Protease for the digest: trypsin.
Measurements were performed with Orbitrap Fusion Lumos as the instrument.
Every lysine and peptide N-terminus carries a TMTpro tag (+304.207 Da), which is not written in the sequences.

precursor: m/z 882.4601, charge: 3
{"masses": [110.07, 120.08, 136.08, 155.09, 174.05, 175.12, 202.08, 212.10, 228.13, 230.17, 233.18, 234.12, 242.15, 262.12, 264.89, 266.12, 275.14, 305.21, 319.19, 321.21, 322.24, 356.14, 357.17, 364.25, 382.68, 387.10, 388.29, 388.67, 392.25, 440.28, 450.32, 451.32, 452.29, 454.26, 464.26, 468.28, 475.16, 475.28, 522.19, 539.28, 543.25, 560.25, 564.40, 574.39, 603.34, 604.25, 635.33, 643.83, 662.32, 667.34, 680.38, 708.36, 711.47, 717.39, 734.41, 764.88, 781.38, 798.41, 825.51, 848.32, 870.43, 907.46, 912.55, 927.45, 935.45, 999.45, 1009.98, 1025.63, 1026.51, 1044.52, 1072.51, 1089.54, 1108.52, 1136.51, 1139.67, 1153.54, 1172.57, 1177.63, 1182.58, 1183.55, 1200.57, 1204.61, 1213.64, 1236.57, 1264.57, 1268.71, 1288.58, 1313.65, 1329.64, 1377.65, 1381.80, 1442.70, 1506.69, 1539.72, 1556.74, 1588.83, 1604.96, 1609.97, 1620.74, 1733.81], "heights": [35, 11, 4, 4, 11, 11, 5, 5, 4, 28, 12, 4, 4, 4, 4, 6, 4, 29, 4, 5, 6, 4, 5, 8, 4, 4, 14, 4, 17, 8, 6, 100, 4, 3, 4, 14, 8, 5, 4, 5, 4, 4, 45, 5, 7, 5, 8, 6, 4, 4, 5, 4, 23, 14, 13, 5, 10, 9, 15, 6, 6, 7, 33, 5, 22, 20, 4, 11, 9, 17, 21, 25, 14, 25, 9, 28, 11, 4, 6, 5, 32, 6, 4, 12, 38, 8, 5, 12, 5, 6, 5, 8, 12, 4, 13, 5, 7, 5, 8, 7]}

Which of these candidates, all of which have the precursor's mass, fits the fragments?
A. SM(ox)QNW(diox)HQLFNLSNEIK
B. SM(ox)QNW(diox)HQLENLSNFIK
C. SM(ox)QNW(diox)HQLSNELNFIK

The answer is B, SM(ox)QNW(diox)HQLENLSNFIK.

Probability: 0.90
Explained peaks:
imm H 110.07
imm F 120.08
int(SN) 202.08
int(NL) 228.13
int(NF-CO) 234.12
int(QL) 242.15
int(NF) 262.12
int(HQ) 266.12
tag ion 305.21
int(W(diox)H) 356.14
int(LEN) 357.17
a1 364.25
b1 392.25
y1 451.32
b2-CH4SO 475.28
b2 539.28
y2 564.40
b3-CH4SO 603.34
b3 667.34
y3 711.47
b4-CH4SO 717.39
b4 781.38
y4 825.51
y5 912.55
b5-CH4SO 935.45
b5 999.45
y6 1025.63
b6-CH4SO 1072.51
a6 1108.52
b6 1136.51
y7 1139.67
b7-CH4SO 1200.57
a7 1236.57
b7 1264.57
y8 1268.71
b8-CH4SO 1313.65
b8 1377.65
y9 1381.80
b9-CH4SO 1442.70
b9 1506.69
b10-CH4SO 1556.74
b10 1620.74
b11 1733.81